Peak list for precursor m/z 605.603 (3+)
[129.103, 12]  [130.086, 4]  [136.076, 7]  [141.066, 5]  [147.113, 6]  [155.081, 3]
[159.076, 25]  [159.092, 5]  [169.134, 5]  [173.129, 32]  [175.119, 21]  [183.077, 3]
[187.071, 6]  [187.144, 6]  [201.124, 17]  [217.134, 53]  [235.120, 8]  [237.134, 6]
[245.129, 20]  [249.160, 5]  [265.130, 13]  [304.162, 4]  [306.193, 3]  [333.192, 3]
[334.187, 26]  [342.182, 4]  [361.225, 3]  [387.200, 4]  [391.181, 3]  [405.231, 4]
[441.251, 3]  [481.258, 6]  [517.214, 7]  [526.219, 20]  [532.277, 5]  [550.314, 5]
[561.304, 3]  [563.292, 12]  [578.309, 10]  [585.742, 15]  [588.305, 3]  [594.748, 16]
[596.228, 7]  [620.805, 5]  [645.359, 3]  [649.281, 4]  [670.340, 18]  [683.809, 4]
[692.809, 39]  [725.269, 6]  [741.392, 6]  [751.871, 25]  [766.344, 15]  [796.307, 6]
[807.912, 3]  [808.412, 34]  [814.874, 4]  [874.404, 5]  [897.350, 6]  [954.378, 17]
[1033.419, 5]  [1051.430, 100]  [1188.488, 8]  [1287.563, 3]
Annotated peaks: 155.081 [internal PG], 159.076 [a2], 175.119 [y1], 187.071 [b2], 217.134 [internal PF-CO], 235.120 [internal HP], 237.134 [internal VH], 245.129 [internal PF], 334.187 [internal PVH], 342.182 [internal PFP], 441.251 [internal PFPV], 481.258 [internal FPVH], 517.214 [y9-H2O²⁺], 526.219 [y9²⁺], 578.309 [internal PFPVH], 585.742 [y10-H2O²⁺], 594.748 [y10²⁺], 596.228 [y4], 683.809 [y12-H2O²⁺], 692.809 [y12²⁺], 725.269 [y5], 766.344 [y13²⁺], 796.307 [y6], 814.874 [y14²⁺], 897.350 [y7], 954.378 [y8], 1033.419 [y9-H2O], 1051.430 [y9], 1188.488 [y10], 1287.563 [y11]
Peptide: DAPFPVHPGTAEC(cam)C(cam)TR
Confidence in the match: almost certain
Formula: C76H115N23O25S2; Share of listed intensity explained: 63%; Bond coverage: 12 of 15; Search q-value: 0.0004

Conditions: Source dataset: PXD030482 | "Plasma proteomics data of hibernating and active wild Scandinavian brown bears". Organism: Ursus arctos arctos. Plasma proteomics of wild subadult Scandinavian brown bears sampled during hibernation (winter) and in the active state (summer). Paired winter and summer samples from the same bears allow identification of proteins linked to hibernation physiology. The sample: material: blood plasma (EDTA); extract: 50K MWCO filter permeate. Enzymatic digestion was performed using trypsin. Fragmentation by HCD; spectra measured on Q Exactive HF.